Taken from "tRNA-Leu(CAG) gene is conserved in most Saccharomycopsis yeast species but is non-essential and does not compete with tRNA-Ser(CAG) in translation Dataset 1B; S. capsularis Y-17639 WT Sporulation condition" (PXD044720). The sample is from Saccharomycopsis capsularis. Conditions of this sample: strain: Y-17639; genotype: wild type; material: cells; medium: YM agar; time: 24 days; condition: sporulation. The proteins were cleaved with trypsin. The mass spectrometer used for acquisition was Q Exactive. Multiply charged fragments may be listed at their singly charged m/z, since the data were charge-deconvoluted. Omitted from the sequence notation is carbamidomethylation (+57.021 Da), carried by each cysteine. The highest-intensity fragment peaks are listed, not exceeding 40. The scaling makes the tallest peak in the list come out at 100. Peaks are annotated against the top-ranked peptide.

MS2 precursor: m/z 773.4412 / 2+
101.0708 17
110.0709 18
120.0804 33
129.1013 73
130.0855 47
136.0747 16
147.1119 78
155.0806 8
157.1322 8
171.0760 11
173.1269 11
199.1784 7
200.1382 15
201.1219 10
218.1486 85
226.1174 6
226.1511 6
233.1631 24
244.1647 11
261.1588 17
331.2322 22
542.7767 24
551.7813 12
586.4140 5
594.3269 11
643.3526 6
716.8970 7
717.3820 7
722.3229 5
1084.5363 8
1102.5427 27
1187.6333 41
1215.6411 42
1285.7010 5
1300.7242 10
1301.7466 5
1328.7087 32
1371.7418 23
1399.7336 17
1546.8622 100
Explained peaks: 147.1119 = y1; 218.1486 = y2; 331.2322 = y3; 1285.7010 = y12; 643.3526 = y12^2+; 716.8970 = y13^2+; 261.1588 = b2; 1102.5427 = b10; 551.7813 = b10^2+; 1215.6411 = b11; 1328.7087 = b12; 129.1013 = y1-H2O; 130.0855 = y1-NH3; 200.1382 = y2-H2O; 201.1219 = y2-NH3; 1084.5363 = b10-H2O; 542.7767 = b10-H2O^2+; 233.1631 = a2; 1300.7242 = a12; 101.0708 = Imm-Q; 120.0804 = Imm-F
Peptide matches: {"IFQGNRPTTSILAK": "90%"}
Modifications: none
Theoretical neutral mass: 1544.8675 Da
Bonds covered: 6 of 13
Protein: Glucose-6-phosphate isomerase (DASC09_046100, A0AAV5QQR8)
Measured neutral mass: 1544.868 Da